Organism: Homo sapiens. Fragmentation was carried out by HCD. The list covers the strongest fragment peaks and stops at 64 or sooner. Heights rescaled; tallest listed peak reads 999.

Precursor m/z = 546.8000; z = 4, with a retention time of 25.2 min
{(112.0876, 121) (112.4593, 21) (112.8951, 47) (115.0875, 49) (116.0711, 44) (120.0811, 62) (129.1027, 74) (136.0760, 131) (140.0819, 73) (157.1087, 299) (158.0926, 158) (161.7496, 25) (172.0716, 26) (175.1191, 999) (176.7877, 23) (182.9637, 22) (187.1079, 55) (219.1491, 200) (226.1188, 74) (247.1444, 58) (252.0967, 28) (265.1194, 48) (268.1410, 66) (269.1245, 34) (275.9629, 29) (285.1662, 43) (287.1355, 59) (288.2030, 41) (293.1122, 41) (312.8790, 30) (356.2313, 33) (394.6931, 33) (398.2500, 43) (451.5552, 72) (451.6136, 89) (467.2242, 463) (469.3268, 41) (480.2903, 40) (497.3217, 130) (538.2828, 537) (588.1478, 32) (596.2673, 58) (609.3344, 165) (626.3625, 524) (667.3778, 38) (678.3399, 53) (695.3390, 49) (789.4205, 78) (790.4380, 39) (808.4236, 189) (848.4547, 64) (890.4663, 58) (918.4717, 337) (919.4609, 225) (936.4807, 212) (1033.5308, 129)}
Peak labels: y1+ at 175.1191; y3+ at 467.2242; y4+ at 596.2673; y5+ at 695.3390; y6+ at 808.4236; y7+ at 936.4807; y1-H2O+ at 157.1087; y1-NH3+ at 158.0926; y2-NH3+ at 287.1355; y7-H2O+ at 918.4717; y7-NH3+ at 919.4609; b9-NH3++ at 538.2828; internal EY-CO at 265.1194; internal QR at 285.1662; internal EY at 293.1122; internal LQR at 398.2500; internal RQLV at 497.3217; immonium R-NH3 at 112.0876; immonium Y at 136.0760
Match: IM(+15.99)SLRPHLQRQLVEYER
P(correct): 90%
Formula: C95H158N30O27S | Theoretical neutral mass: 2183.1633 Da | Error: +3.5 ppm | Intensity explained: 62% | Backbone bonds with an ion: 6 of 16 | From protein: T-complex protein 11-like protein 2 (TCP11L2, Q8N4U5) | Location: 230-246 | Organism: Homo sapiens | Precursor neutral mass: 2183.171 Da | Stretches of unproven order: I1-R10, Y15-E16